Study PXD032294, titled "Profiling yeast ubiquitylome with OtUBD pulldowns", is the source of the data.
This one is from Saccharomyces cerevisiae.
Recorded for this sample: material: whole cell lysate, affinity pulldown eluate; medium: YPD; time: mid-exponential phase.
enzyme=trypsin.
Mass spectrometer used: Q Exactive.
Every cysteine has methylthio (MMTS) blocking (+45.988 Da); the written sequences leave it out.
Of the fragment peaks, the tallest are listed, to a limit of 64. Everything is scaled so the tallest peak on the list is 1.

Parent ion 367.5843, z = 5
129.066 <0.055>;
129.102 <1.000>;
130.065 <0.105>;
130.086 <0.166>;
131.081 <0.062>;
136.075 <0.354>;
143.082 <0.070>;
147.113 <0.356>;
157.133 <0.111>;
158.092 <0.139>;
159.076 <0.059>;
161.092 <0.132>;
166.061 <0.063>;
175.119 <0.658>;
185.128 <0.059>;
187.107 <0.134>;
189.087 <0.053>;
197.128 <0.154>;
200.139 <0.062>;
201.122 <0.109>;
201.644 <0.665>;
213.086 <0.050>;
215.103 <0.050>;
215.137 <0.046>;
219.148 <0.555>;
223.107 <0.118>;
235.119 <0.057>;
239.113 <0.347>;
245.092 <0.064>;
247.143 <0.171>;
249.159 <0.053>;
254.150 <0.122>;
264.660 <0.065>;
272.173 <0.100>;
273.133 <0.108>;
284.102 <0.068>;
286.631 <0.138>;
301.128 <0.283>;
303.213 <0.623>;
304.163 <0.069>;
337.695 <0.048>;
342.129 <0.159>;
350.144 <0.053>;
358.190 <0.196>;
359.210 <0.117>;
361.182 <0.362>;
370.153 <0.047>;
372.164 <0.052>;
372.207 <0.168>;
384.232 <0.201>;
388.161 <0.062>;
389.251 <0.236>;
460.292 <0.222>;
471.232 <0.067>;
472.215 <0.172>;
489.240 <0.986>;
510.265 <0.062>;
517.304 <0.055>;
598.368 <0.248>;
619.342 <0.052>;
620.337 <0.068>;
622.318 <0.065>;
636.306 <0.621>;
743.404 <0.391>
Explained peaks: y_1 at 175.119 | y_2 at 303.213 | y_3++ at 201.644 | y_4 at 517.304 | y_6 at 743.404 | y_6++ at 372.207 | b_3 at 388.161 | y_1-NH3 at 158.092 | b_3-H2O at 370.153 | a_2 at 223.107 | int PED at 342.129 | int YHA at 372.164 | Imm-Y at 136.075
Sequences that fit:
* SYHAASQM(ox)AKPEDVKR, very likely
Formula: C77H124N24O26S | Error: +0.6 ppm | Explained intensity: 28% | Bond coverage: 6 of 15 | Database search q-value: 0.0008 | Organism: Saccharomyces cerevisiae | Precursor neutral mass: 1832.885 Da | Order taken from the database: S1-H3, A4-K10, P11-E12